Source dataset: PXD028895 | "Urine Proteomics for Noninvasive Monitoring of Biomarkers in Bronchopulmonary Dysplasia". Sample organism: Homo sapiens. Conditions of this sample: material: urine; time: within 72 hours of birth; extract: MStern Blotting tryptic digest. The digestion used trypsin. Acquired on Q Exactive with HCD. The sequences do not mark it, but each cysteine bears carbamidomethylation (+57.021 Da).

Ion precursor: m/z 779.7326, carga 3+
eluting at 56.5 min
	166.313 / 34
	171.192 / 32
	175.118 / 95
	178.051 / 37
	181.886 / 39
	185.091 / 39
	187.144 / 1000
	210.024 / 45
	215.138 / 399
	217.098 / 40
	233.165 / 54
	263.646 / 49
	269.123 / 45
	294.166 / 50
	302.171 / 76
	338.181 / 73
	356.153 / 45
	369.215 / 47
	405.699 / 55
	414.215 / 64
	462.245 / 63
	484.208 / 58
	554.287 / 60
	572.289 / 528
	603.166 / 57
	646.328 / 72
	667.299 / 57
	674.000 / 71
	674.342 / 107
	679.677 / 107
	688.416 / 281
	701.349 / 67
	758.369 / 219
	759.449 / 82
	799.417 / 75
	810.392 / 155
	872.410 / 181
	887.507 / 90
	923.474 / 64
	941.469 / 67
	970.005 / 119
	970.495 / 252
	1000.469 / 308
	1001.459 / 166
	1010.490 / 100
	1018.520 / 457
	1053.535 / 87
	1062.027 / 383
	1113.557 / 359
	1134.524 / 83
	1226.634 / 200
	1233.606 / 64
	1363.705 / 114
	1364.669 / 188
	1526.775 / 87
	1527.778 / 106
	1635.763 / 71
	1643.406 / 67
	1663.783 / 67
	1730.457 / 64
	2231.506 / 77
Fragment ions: 175.12 y1, 338.18 y2, 572.29 y4, 758.37 y5, 872.41 y6, 1000.47 y7, 1113.56 y8, 1226.63 y9, 1363.71 y10, 1526.78 y11, 941.47 y14²⁺, 1018.52 y16²⁺, 1062.03 y17²⁺, 215.14 b2, 302.17 b3, 923.47 b16-NH3²⁺, 187.14 a2, 185.09 internal SP, 269.12 internal PGN, 356.15 internal SPGN, 414.22 internal LYH, 1527.78 y11 M+1
Matches:
1. TLSPGNQLYHLIQNWPHYR (0.99)
Elemental formula: C108H157N31O28
Monoisotopic mass: 2336.1814 Da
Error: -2.3 ppm
Bond coverage: 13 of 18
From protein: Peptidoglycan recognition protein 1 (PGLYRP1, O75594)
Measured neutral mass: 2336.176 Da